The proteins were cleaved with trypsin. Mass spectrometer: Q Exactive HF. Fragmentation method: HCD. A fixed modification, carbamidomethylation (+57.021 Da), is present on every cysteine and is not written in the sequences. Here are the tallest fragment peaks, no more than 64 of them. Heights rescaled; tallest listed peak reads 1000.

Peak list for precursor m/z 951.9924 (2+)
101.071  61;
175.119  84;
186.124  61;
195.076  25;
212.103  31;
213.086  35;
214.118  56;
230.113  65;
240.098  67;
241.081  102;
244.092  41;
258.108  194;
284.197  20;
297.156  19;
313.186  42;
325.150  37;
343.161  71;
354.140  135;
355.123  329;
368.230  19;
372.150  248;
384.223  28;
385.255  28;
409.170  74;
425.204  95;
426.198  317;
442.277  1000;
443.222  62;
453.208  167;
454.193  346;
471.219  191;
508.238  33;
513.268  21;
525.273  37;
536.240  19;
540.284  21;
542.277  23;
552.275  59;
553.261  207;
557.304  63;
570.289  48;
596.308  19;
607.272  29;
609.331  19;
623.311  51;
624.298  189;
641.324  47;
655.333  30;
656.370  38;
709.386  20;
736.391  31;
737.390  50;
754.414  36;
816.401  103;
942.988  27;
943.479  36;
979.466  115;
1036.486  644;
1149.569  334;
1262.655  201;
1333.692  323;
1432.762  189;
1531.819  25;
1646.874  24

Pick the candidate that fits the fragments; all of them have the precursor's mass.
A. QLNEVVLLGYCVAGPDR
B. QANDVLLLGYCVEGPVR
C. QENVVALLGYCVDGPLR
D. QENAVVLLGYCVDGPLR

Answer: C (QENVVALLGYCVDGPLR). b and y ions with a match: 1 for A, 10 for B, 19 for C and 15 for D.

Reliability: very strong, 99%
Fragment matches: 101.071: a1, 175.119: y1, 186.124: int. NV-28, 214.118: int. NV, 230.113: a2, 240.098: b2-18, 241.081: b2-17, 244.092: int. EN, 258.108: b2, 284.197: int. VAL, 313.186: int. NVV, 325.150: int. ENV-18, 343.161: int. ENV, 354.140: b3-18, 355.123: b3-17, 368.230: y3-17, 372.150: b3, 384.223: int. NVVA, 385.255: y3, 442.277: y4, 443.222: a4, 453.208: b4-18, 454.193: b4-17, 471.219: b4, 552.275: b5-18, 553.261: b5-17, 557.304: y5, 570.289: b5, 623.311: b6-18, 624.298: b6-17, 641.324: b6, 656.370: y6, 736.391: b7-18, 754.414: b7, 816.401: y7, 942.988: precursor-18^2, 943.479: precursor-17^2, 979.466: y8, 1036.486: y9, 1149.569: y10, 1262.655: y11, 1333.692: y12, 1432.762: y13, 1531.819: y14